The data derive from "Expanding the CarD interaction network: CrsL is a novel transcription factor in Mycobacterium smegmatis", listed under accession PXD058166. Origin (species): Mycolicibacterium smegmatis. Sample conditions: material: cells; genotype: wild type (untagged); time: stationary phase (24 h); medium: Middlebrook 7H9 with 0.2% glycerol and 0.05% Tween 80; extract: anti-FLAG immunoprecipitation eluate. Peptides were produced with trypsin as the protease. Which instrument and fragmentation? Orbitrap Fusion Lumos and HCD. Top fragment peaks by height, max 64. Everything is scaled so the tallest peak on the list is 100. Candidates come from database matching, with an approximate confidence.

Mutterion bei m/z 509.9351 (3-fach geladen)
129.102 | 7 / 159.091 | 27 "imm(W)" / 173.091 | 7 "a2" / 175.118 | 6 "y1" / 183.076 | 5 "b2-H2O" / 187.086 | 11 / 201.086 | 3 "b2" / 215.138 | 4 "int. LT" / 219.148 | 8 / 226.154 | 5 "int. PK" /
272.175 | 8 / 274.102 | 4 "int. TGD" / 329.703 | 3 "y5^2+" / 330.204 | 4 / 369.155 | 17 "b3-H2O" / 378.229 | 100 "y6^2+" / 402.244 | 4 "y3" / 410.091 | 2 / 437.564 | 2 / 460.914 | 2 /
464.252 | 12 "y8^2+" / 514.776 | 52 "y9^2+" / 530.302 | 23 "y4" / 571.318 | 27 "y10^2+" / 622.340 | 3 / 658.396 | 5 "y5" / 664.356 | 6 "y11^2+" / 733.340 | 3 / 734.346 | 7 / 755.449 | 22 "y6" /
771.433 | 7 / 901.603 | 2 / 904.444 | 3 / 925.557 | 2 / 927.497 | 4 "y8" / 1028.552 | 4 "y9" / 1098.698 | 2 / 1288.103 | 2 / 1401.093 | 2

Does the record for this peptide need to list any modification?
Nope.

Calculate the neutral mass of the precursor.
In daltons, 1526.783, from (m/z − 1.00728) × 3.

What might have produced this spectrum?
- EAWLTGDPKQQVR (prob. 99%)